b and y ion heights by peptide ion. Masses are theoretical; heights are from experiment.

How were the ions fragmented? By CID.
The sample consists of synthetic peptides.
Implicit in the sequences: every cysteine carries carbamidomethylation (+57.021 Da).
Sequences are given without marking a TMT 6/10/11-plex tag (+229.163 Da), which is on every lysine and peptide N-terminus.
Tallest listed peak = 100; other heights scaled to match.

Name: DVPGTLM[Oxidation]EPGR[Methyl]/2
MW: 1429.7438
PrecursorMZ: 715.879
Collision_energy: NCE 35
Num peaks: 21
343.209 78 y(3)
345.197 90 b(1)
417.213 4 y(7)²⁺
444.266 85 b(2)
445.724 13 y(8)²⁺
472.251 3 y(4)
494.250 5 y(9)²⁺
541.318 3 b(3)
543.784 3 y(10)²⁺
598.340 4 b(4)
619.287 4 y(5)
699.387 9 b(5)
732.371 3 y(6)
812.472 12 b(6)
833.419 2 y(7)
890.440 4 y(8)
959.507 7 b(7)
987.493 100 y(9)
1086.561 20 y(10)
1088.550 68 b(8)
1242.624 6 b(10)

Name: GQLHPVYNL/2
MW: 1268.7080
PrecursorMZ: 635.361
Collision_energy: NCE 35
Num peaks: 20
246.145 1 y(2)
287.192 2 b(1)
333.200 17 b(4)²⁺
381.727 8 b(5)²⁺
409.208 7 y(3)
415.250 8 b(2)
428.240 2 y(7)²⁺
431.261 39 b(6)²⁺
492.269 4 y(8)²⁺
508.277 2 y(4)
512.792 53 b(7)²⁺
528.334 25 b(3)
569.814 97 b(8)²⁺
605.329 51 y(5)
665.393 100 b(4)
742.388 4 y(6)
762.446 1 b(5)
861.514 15 b(6)
983.531 3 y(8)
1024.578 2 b(7)

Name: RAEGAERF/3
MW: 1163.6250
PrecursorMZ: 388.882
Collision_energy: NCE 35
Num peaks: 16
166.086 11 y(1)
193.639 14 b(1)²⁺
229.158 6 b(2)²⁺
261.637 6 y(4)²⁺
290.148 6 y(5)²⁺
293.679 44 b(3)²⁺
322.187 38 y(2)
357.708 34 b(5)²⁺
422.230 100 b(6)²⁺
451.230 27 y(3)
457.308 3 b(2)
500.280 1 b(7)²⁺
522.267 18 y(4)
579.289 41 y(5)
708.331 3 y(6)
779.368 3 y(7)